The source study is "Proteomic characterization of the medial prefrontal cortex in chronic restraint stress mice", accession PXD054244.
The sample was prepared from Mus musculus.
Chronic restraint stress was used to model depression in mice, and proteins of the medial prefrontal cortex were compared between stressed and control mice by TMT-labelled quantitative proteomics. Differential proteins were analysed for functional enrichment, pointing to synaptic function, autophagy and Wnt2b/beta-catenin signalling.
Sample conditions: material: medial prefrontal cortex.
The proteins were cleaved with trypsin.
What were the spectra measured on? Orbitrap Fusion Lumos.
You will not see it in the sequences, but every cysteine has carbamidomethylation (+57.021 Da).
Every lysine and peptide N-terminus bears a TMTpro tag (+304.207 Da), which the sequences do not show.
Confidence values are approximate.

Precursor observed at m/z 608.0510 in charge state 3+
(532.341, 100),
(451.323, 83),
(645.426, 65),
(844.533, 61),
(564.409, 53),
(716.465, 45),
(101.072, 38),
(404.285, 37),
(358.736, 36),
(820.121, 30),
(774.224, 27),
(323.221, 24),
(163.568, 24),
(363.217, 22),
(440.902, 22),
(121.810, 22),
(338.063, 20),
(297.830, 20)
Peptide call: VQIAQLETALK
Confidence in the match: 0.99
Alternative assignments: none
Modifications: only the fixed ones
Formula: C70[13C]14H146N16[15N]4O23
Calculated monoisotopic mass: 1821.1221 Da
Share of listed intensity explained: 66%
Bonds covered: 7 of 10
Species: Mus musculus
Measured neutral mass: 1821.131 Da
Stretches of unproven order: L6-A9
Explained peaks: 532.341 [b(2)], 451.323 [y(1)], 645.426 [b(3)], 844.533 [b(5)], 564.409 [y(2)], 716.465 [b(4)], 101.072 [imm(Q)], 404.285 [b(1)]